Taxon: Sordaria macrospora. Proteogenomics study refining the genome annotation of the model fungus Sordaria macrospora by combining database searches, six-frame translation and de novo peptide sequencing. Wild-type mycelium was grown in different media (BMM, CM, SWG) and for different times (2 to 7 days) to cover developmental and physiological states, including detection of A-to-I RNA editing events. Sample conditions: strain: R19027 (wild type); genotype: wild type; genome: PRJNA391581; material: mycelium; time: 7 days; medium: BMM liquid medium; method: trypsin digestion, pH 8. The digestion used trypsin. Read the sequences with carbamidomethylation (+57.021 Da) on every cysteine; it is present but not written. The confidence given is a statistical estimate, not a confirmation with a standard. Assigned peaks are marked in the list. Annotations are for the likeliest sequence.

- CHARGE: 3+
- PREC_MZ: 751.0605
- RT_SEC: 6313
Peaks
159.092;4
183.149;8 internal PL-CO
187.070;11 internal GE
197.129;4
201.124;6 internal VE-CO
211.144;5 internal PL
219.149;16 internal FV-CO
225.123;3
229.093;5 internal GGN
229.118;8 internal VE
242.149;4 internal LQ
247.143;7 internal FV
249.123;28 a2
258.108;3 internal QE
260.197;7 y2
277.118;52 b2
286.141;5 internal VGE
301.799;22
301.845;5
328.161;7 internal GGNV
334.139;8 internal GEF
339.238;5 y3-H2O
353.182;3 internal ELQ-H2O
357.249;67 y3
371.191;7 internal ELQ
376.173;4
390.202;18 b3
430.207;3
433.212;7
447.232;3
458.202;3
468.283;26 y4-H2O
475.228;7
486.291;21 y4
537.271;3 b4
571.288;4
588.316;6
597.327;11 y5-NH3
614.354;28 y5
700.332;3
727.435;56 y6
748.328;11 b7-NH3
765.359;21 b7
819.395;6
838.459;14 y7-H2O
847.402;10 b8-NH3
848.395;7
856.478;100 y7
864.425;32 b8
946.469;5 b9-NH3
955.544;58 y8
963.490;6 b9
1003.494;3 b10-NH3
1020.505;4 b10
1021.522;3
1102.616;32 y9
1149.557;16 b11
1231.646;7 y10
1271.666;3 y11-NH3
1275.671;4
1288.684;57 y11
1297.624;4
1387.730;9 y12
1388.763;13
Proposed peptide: FELFGGNVVGEFVELQEPLK (99%)
Formula: C106H159N23O31 | Explained intensity: 88% | Bonds covered: 15 of 19 | Observed mass: 2250.160 Da